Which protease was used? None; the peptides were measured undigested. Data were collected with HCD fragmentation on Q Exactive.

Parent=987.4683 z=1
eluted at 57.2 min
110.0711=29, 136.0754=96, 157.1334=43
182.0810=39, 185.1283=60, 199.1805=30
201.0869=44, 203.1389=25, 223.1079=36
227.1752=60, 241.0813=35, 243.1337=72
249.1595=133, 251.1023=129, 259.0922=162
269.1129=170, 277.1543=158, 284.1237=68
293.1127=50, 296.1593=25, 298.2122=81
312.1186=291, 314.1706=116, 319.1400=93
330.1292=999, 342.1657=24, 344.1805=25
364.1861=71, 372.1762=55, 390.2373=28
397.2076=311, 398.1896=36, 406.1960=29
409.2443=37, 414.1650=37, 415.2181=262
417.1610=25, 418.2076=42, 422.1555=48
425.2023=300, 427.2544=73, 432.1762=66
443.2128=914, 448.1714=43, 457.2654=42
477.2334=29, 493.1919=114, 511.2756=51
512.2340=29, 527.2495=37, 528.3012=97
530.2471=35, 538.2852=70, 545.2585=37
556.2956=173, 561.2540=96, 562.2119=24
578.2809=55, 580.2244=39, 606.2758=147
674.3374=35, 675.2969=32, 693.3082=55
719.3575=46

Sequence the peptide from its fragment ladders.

Precursor (1+) at m/z 987.4683: neutral mass 986.461 Da.

Reading from the C-terminal end, the y series starts at water plus a proton (19.018):
y1 182.0810: +163.0632 = Y
y2 269.1129: +87.0319 = S
y3 432.1762: +163.0633 = Y
y4 545.2585: +113.0823 = L/I
Gap from the last y ion to MH+: 442.21 = an unresolved gap

Here is the b series, read from the N-terminus and starting from a proton (1.007):
b2 259.0922: +258.0849 = possibly E + E
b3 330.1292: +71.0370 = A
b4 443.2128: +113.0836 = L/I
b5 556.2956: +113.0828 = L/I
b6 719.3575: +163.0619 = Y
From the end of the b ladder to the whole peptide (MH+, less water): 250.10 = possibly S + Y

The steps fix <258.0849>ALLYSY, where a mass stands for residues that they leave open. L stands for leucine or isoleucine, which have the same mass.

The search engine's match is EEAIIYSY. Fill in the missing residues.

258.0849: EE, 258.085 by calculation
Calculated mass 986.460 Da; observed 986.461 Da.

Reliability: confident, 99%
Fragment ions: 136.0754: Imm-Y, 157.1334: AI-CO internal, 182.0810: y1, 185.1283: AI internal, 199.1805: II-CO internal, 201.0869: EA internal, 227.1752: II internal, 249.1595: IY-CO internal, 251.1023: y2-H2O, 259.0922: b2, 269.1129: y2, 277.1543: IY internal, 296.1593: EAI-H2O internal, 298.2122: AII internal, 314.1706: EAI internal, 330.1292: b3, 364.1861: IYS internal, 390.2373: IIY internal, 414.1650: y3-H2O, 415.2181: a4, 425.2023: b4-H2O, 427.2544: EAII internal, 432.1762: y3, 443.2128: b4, 527.2495: y4-H2O, 528.3012: a5, 538.2852: b5-H2O, 545.2585: y4, 556.2956: b5, 719.3575: b6